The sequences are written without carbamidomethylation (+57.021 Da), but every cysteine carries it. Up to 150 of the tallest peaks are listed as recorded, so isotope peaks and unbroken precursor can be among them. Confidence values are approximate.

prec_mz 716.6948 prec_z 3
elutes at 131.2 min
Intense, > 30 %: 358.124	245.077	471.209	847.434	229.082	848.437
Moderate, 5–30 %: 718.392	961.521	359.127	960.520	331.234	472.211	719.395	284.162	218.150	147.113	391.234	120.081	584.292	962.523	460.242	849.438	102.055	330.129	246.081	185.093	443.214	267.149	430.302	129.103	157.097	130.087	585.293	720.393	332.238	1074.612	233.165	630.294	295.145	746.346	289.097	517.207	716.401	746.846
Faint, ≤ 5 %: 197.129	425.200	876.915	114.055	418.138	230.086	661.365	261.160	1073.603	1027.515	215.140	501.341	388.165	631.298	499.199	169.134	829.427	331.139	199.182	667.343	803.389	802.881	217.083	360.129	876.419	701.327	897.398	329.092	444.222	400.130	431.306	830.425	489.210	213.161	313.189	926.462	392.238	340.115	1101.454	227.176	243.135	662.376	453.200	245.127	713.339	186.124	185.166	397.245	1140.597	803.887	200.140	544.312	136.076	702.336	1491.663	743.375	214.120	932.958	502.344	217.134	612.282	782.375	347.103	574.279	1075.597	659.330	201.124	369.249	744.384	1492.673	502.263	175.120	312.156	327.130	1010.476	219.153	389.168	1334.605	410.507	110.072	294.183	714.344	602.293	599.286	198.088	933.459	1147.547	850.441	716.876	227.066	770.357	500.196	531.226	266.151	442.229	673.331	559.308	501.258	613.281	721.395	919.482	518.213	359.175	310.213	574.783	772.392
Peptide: SPVIFIGTGEHIDDFEPFK - high
Modified residues: none
Calculated monoisotopic mass: 2147.0575 Da
Cleavages seen: 13 of 18
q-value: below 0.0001
From protein: Signal recognition particle 54 kDa protein (DPMN_087353, A0A9D4QW16)
Observed mass: 2147.063 Da
Annotated peaks: y_1 147.113, y_2 294.183, y_3 391.234, y_5 667.343, y_6 782.375, y_7 897.398, y_8 1010.476, y_9 1147.547, y_9++ 574.279, y_13 1491.663, y_13++ 746.346, y_14++ 802.881, y_15++ 876.419, y_16++ 932.958, b_2 185.093, b_3 284.162, b_4 397.245, b_5 544.312, y_1-H2O 129.103, y_1-NH3 130.087, y_4-H2O 502.263, y_10-NH3++ 630.294, b_3-H2O 266.151, a_2 157.097, a_4 369.249, immonium E 102.055, immonium H 110.072, immonium F 120.081, y_3 isotope 392.238, y_9++ isotope 574.783, y_13++ isotope 746.846, y_14++ isotope 803.389, y_14++ 2nd isotope 803.887, y_15++ isotope 876.915, y_16++ isotope 933.459, y_13 isotope 1492.673

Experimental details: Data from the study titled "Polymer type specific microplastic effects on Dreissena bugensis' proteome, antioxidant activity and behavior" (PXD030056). The sample was taken from Dreissena rostriformis bugensis. Conditions of this sample: material: digestive gland. Proteins were cut into peptides with trypsin. Spectra were acquired on Q Exactive HF-X.